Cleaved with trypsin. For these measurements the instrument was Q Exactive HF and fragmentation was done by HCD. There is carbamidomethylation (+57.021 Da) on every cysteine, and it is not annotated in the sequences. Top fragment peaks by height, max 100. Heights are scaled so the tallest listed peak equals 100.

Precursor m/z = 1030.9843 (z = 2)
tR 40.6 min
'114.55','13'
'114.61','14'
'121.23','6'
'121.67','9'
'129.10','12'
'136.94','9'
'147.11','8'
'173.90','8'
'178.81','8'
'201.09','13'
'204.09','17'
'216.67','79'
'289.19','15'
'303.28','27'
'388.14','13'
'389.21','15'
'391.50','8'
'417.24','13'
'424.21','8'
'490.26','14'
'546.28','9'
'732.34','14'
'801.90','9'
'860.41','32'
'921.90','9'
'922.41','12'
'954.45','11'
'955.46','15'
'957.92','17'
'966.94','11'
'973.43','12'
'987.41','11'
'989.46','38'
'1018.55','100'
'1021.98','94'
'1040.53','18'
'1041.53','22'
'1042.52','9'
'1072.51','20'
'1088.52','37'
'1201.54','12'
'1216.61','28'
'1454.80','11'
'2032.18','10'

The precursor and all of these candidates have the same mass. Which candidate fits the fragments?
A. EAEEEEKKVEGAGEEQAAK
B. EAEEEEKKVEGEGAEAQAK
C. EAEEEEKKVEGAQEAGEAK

Answer: A
The matched b and y ions number 16 for A, 14 for B and 13 for C.

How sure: 0.99
Peaks accounted for: y1-H2O = 129.10; y1 = 147.11; b2 = 201.09; y3 = 289.19; int. EEE = 388.14; y4 = 417.24; y5 = 546.28; y7 = 732.34; y15++ = 801.90; y9 = 860.41; b17++ = 922.41; b18++ = 957.92; b8 = 973.43; y10 = 989.46; precursor-H2O++ = 1021.98; b9 = 1072.51; y11 = 1088.52; b10 = 1201.54; y12 = 1216.61